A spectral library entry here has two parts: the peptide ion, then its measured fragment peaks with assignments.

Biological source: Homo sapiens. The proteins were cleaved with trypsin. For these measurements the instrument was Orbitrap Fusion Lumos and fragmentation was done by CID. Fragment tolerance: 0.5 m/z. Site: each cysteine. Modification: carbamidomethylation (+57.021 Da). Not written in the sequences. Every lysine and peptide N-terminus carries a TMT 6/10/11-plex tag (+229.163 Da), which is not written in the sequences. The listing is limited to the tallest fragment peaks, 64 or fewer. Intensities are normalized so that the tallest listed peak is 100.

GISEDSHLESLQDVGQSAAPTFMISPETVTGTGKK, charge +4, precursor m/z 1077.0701
- 599.6 / 16 [b(9)++]
- 634.1 / 17
- 643.1 / 10 [b(10)++]
- 690.6 / 13
- 731.5 / 17 [b(5)]
- 732.5 / 8 [b(5) 13C]
- 738.8 / 17
- 763.7 / 23 [b(12)++]
- 782.3 / 25
- 821.0 / 54 [b(13)++]
- 821.7 / 56
- 838.8 / 11 [y(12)++]
- 856.7 / 10
- 861.7 / 7
- 870.7 / 73 [b(14)++]
- 871.6 / 14
- 899.3 / 26 [b(15)++]
- 904.2 / 13 [y(13)++]
- 907.7 / 10
- 948.8 / 9 [y(5)]
- 949.6 / 9
- 955.4 / 12 [b(7)]
- 962.9 / 23
- 963.6 / 42
- 977.9 / 13
- 997.8 / 28
- 998.8 / 7
- 1006.8 / 35 [b(17)++]
- 1024.3 / 7
- 1028.3 / 12 [y(15)++]
- 1033.3 / 56 [b(18)-H2O++]
- 1034.1 / 27
- 1042.3 / 37 [b(18)++]
- 1043.2 / 14
- 1049.8 / 13 [y(6)]
- 1050.8 / 10 [y(6) 13C]
- 1112.5 / 75 [y(17)++]
- 1113.2 / 31
- 1148.0 / 64 [y(18)++]
- 1148.8 / 30 [y(7)]
- 1191.5 / 59 [y(19)++]
- 1192.3 / 28
- 1193.0 / 7
- 1197.7 / 11 [b(9)]
- 1198.7 / 7 [b(9) 13C]
- 1247.4 / 10
- 1249.9 / 8 [y(8)]
- 1255.6 / 16 [y(20)++]
- 1256.3 / 9
- 1275.9 / 8
- 1284.2 / 100 [y(21)++]
- 1284.9 / 39
- 1316.4 / 11
- 1333.7 / 16
- 1334.4 / 12
- 1391.2 / 16 [y(23)++]
- 1391.9 / 12
- 1397.8 / 7 [b(11)]
- 1455.2 / 11 [b(26)-H2O++ or y(24)++]
- 1476.0 / 27 [y(10)]
- 1477.0 / 22 [y(10) 13C]
- 1555.5 / 9
- 1563.0 / 19 [y(11)]
- 1564.0 / 17 [y(11) 13C]
Est. probability: 0.99

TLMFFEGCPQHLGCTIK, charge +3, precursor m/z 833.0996
- 376.3 / 26 [y(1)]
- 448.3 / 12
- 489.4 / 12 [y(2)]
- 529.5 / 23 [y(7)++]
- 575.4 / 10 [b(3)]
- 577.3 / 18
- 590.5 / 19 [y(3)]
- 599.3 / 11
- 613.5 / 10
- 642.2 / 46 [y(9)++]
- 722.5 / 24 [b(4)]
- 723.5 / 7 [b(4) 13C]
- 741.7 / 15
- 750.7 / 45 [y(11)++]
- 751.6 / 7
- 767.7 / 23
- 775.8 / 49
- 781.1 / 10
- 789.8 / 83 [b(11)++]
- 791.3 / 41
- 797.2 / 9
- 801.7 / 9
- 803.2 / 11
- 804.6 / 13
- 805.6 / 15
- 807.6 / 100 [y(5)]
- 808.5 / 45 [y(5) 13C]
- 815.5 / 8
- 818.8 / 8
- 821.6 / 7
- 846.6 / 13
- 869.5 / 11 [b(5)]
- 870.5 / 7 [b(5) 13C]
- 874.8 / 20 [b(13)++]
- 888.7 / 9 [y(13)++]
- 917.6 / 8
- 920.6 / 44 [y(6)]
- 921.6 / 29 [y(6) 13C]
- 954.9 / 14
- 961.5 / 56
- 962.5 / 10
- 996.7 / 14
- 998.6 / 22 [b(6)]
- 999.5 / 18 [b(6) 13C]
- 1017.4 / 8
- 1026.1 / 11
- 1028.1 / 11
- 1053.0 / 18
- 1055.6 / 9 [b(7)]
- 1056.6 / 9
- 1057.7 / 15 [y(7)]
- 1058.7 / 14
- 1062.1 / 12
- 1084.6 / 8
- 1126.7 / 7
- 1135.0 / 9
- 1170.8 / 19
- 1171.9 / 13
- 1172.6 / 14
- 1215.7 / 43 [b(8)]
- 1216.7 / 44
- 1283.7 / 7
- 1440.8 / 20 [b(10)]
- 1441.8 / 27
Est. probability: 0.99

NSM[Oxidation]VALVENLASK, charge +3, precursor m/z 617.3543
- 343.2 / 1
- 374.8 / 4
- 376.3 / 25 [y(1)]
- 377.3 / 1 [y(1) 13C]
- 427.4 / 4
- 428.3 / 1
- 431.3 / 7 [b(2)]
- 445.6 / 1
- 462.4 / 1
- 463.4 / 34 [y(2)]
- 464.3 / 1 [y(2) 13C]
- 480.9 / 15 [b(7)++]
- 486.8 / 2
- 498.4 / 3
- 516.3 / 4 [y(3)-H2O]
- 533.3 / 2
- 534.4 / 42 [y(3)]
- 535.4 / 2 [y(3) 13C]
- 545.4 / 7 [b(8)++]
- 590.3 / 3
- 596.2 / 1
- 599.5 / 2
- 600.7 / 2
- 602.4 / 8 [b(9)++]
- 605.6 / 17
- 608.4 / 2
- 611.6 / 2 [p-H2O+++]
- 645.0 / 2
- 647.5 / 3 [y(4)]
- 650.0 / 1
- 659.0 / 100 [b(10)++]
- 677.4 / 1
- 685.8 / 4
- 693.8 / 2
- 694.5 / 57 [b(11)++]
- 723.9 / 2
- 729.2 / 4
- 738.1 / 31 [b(12)++]
- 744.5 / 1
- 748.5 / 3 [b(5)]
- 761.5 / 3 [y(5)]
- 861.5 / 8 [b(6)]
- 873.5 / 2 [y(6)-NH3]
- 890.6 / 2 [y(6)]
- 960.6 / 6 [b(7)]
- 961.6 / 1 [b(7) 13C]
- 1089.7 / 2 [b(8)]
Est. probability: 0.99

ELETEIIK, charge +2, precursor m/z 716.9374
- 230.2 / 19
- 331.3 / 16 [a(1)]
- 359.3 / 47 [b(1)]
- 376.3 / 75 [y(1)]
- 444.4 / 8 [a(2)]
- 472.3 / 24 [b(2)]
- 489.4 / 56 [y(2)]
- 573.5 / 9 [a(3)]
- 601.4 / 80 [b(3)]
- 602.5 / 56 [y(3)]
- 608.0 / 7
- 638.3 / 6
- 639.3 / 9
- 640.0 / 5
- 672.5 / 10
- 674.5 / 5 [a(4)]
- 678.1 / 16
- 681.1 / 9
- 684.1 / 17
- 685.0 / 58
- 686.2 / 6
- 687.2 / 12
- 689.9 / 6
- 694.1 / 10
- 695.0 / 21
- 695.8 / 17
- 699.1 / 27
- 700.4 / 10
- 701.4 / 6
- 702.4 / 22 [b(4)]
- 705.1 / 14
- 708.1 / 100 [p-H2O++]
- 710.9 / 7
- 731.6 / 19 [y(4)]
- 776.6 / 8
- 777.6 / 6
- 803.5 / 9 [a(5)]
- 813.5 / 8 [b(5)-H2O]
- 830.7 / 5
- 831.5 / 67 [b(5)]
- 832.6 / 80 [y(5)]
- 845.3 / 21
- 854.4 / 12
- 886.5 / 6
- 887.6 / 7
- 897.7 / 5
- 916.7 / 6 [a(6)]
- 943.6 / 22 [y(6)-H2O]
- 944.6 / 73 [b(6)]
- 945.5 / 6 [b(6) 13C]
- 961.7 / 37 [y(6)]
- 997.8 / 5
- 1057.0 / 7
- 1057.7 / 62 [b(7)]
- 1074.7 / 59 [y(7)]
- 1075.7 / 15 [y(7) 13C]
- 1203.8 / 23
- 1257.8 / 10
- 1260.7 / 6
- 1274.8 / 50
- 1275.8 / 64
- 1276.8 / 25
- 1277.8 / 45
- 1278.8 / 36
Est. probability: 0.99